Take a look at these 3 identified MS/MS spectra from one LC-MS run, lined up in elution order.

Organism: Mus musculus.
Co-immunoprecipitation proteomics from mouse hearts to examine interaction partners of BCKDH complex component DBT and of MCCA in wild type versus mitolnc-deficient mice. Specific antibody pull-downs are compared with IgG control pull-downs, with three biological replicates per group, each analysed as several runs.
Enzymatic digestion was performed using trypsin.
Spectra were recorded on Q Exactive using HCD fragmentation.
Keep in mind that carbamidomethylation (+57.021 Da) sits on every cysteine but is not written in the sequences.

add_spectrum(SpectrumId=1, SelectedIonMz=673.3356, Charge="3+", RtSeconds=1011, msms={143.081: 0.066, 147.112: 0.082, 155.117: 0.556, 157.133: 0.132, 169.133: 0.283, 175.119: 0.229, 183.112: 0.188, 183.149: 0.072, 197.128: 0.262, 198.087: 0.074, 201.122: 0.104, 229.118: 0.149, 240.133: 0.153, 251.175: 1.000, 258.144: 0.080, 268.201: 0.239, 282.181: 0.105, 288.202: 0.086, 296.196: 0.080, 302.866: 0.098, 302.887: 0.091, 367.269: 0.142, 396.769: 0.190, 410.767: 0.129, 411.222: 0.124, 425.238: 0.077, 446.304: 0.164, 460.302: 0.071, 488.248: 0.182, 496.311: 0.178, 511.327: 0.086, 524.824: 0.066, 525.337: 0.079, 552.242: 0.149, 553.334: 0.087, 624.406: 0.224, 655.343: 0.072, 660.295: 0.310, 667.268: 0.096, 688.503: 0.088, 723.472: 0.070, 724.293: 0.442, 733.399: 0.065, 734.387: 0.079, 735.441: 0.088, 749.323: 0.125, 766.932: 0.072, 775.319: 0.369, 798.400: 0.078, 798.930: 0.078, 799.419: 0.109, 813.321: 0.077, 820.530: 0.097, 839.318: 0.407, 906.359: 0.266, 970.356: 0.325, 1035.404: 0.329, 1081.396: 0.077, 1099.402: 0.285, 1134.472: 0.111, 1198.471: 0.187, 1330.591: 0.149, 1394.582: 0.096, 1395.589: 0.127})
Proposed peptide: (+26.02)-IKVEKPVVEMDGDEM(+15.99)TR
Conf.: 90%
Mods: an acetaldehyde adduct on the N-terminus and oxidation on M15
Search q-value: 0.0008
Taxon: Mus musculus
Stretches of unproven order: I1-K2, P6-V7, M15-T16
What each peak is:
251.175 → b2-NH3
724.293 → y6
839.318 → y7
775.319 → y7-CH4SO
1035.404 → y9-CH4SO
970.356 → y8
660.295 → y6-CH4SO
1099.402 → y9
169.133 → internal PV-CO
906.359 → y8-CH4SO
197.128 → internal PV
268.201 → b2
175.119 → y1
624.406 → b5
1198.471 → y10
488.248 → y4-CH4SO
496.311 → b4
240.133 → internal EK-H2O
1330.591 → y12-CH4SO
552.242 → y4
229.118 → internal VE
367.269 → b3
410.767 → b7++
1395.589 → y12 iso1
1134.472 → y10-CH4SO
201.122 → internal VE-CO
820.530 → b7
1394.582 → y12
667.268 → y5
296.196 → internal PVV
258.144 → internal EK
798.400 → b14++
425.238 → internal PVVE
1081.396 → y9-H2O
460.302 → b8++
524.824 → b9++

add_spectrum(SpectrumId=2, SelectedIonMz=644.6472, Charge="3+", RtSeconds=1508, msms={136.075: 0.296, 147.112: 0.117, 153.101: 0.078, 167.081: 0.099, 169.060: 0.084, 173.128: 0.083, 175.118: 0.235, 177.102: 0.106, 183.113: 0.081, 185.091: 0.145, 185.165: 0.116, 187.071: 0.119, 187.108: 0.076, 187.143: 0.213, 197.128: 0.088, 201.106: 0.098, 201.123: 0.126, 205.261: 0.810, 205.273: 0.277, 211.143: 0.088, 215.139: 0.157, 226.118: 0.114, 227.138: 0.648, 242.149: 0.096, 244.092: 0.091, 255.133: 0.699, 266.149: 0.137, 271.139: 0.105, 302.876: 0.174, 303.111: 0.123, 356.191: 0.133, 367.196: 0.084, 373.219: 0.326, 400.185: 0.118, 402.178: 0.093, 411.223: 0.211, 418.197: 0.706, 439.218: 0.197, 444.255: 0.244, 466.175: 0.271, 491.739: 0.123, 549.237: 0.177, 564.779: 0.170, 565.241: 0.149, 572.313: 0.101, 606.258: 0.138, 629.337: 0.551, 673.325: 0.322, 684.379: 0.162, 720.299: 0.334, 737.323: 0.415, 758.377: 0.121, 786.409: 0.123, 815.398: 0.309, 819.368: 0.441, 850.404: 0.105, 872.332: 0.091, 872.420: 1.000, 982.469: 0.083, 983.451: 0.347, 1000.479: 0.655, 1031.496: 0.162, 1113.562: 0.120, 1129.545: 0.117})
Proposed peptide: (+26.02)-EVYMGNVIQGGEGQAPTR
Conf.: 90%
Mods: an acetaldehyde adduct on the N-terminus
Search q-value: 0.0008
Taxon: Mus musculus
Stretches of unproven order: E1-V2, P16-T17
What each peak is:
872.420 → y9
418.197 → b3
255.133 → b2
1000.479 → y10
227.138 → a2
629.337 → y6
819.368 → b7
983.451 → y10-NH3
720.299 → b6
373.219 → y3
815.398 → y8
136.075 → imm Y
466.175 → internal YMGN
444.255 → y4
175.118 → y1
549.237 → b4
606.258 → b5
356.191 → y3-NH3
303.111 → internal MGN
491.739 → y10-H2O++
758.377 → y7
1113.562 → y11
187.071 → internal GE
400.185 → b3-H2O
271.139 → internal GNV
572.313 → y5
242.149 → internal IQ
402.178 → internal MGNV
244.092 → internal GGE
169.060 → internal GE-H2O
982.469 → y10-H2O

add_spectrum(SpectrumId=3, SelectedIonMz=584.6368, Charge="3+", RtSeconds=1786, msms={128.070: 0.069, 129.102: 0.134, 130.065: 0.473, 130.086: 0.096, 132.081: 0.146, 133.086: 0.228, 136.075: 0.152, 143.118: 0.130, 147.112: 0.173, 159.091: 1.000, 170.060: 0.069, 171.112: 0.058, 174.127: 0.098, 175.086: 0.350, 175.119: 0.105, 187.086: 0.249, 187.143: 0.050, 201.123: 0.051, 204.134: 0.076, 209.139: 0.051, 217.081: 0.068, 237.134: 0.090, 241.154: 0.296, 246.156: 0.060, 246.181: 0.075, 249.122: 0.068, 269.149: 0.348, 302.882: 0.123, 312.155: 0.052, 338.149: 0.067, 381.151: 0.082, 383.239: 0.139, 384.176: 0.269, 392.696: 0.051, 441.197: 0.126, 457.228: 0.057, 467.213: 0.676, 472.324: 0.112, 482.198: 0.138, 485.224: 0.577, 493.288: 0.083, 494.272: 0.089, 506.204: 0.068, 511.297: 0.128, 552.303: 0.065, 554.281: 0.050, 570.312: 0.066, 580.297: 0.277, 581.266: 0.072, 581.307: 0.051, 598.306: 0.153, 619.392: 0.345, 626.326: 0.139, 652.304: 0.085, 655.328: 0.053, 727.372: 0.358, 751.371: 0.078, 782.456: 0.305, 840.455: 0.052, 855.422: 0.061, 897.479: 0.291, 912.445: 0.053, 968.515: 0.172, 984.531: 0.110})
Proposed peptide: (+26.02)-LEDTLWAGLTDQHVK
Conf.: 90%
Mods: an acetaldehyde adduct on the N-terminus
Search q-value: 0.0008
Taxon: Mus musculus
Stretches of unproven order: L1-E2
What each peak is:
159.091 → imm W
467.213 → b4-H2O
485.224 → b4
727.372 → y6
269.149 → b2
241.154 → a2
897.479 → y8
580.297 → b5-H2O
384.176 → b3
147.112 → y1
968.515 → y9
598.306 → b5
383.239 → y3
626.326 → y5
482.198 → internal TDQH
129.102 → y1-H2O
143.118 → internal GL-CO
511.297 → y4
130.086 → y1-NH3
237.134 → internal HV
494.272 → y4-NH3
493.288 → y4-H2O
381.151 → internal DQH
246.181 → y2
217.081 → internal DT
570.312 → a5
855.422 → b7
171.112 → internal GL
457.228 → a4
912.445 → b8
840.455 → y7
209.139 → internal HV-CO